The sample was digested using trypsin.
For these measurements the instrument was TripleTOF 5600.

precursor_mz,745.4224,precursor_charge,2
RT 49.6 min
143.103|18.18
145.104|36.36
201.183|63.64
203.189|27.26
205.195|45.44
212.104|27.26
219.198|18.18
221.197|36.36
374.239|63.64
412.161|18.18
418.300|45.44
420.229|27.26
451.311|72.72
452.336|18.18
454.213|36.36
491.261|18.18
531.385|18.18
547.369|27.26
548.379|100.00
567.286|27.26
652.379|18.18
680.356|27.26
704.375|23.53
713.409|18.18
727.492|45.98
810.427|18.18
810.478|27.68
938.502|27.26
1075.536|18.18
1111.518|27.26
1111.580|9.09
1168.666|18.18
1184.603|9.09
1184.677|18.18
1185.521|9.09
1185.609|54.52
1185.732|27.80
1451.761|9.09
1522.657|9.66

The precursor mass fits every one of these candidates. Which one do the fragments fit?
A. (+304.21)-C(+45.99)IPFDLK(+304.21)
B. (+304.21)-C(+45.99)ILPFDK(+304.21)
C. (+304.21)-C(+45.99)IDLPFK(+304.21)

B, peptide (+304.21)-C(+45.99)ILPFDK(+304.21).

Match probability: 0.95
Assigned peaks:
451.311	y1 +K(+304.21)
713.409	y3 +FD
810.478	y4 +P
454.213	b1 +(+304.21)-C(+45.99)
567.286	b2 +I
652.379	a3